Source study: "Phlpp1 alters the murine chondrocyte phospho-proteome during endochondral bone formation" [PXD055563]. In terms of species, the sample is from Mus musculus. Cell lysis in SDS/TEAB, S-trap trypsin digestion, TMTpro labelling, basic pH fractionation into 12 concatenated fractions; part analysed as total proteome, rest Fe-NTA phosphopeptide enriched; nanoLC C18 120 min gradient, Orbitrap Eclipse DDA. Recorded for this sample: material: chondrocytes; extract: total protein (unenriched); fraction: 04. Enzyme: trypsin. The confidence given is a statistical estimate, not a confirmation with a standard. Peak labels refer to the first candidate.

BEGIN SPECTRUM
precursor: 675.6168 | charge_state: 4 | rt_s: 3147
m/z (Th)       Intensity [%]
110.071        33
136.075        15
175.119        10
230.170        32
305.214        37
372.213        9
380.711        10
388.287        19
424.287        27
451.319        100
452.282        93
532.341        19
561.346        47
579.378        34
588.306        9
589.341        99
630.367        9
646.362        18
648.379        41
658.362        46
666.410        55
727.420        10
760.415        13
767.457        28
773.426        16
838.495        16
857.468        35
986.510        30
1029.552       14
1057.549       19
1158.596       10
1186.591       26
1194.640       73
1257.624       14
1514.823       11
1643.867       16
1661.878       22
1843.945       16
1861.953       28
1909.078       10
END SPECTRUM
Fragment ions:
110.071 H immonium
305.214 cleaved tag
424.287 a1
451.319 y1
452.282 b1
561.346 a2
579.378 y2
589.341 b2
648.379 a3
658.362 b3-18
666.410 y3
760.415 internal-PDK(+304.21)D
767.457 y4
773.426 b4
838.495 y5
857.468 internal-PPDK(+304.21)D
986.510 internal-PPDK(+304.21)DE
1514.823 b8-18
1643.867 b9-18
1661.878 b9
1843.945 b11-18
1861.953 b11
Rank 1: (+304.21)-FHSPPDK(+304.21)DEAEATSQK(+304.21) - 0.99
Modified residues: a TMTpro tag on the N-terminus, a TMTpro tag on K7 and a TMTpro tag on K16
Molecular formula: C100[13C]21H190N24[15N]6O38
Error: -0.1 ppm
Cleavages seen: 9 of 15
Taxon: Mus musculus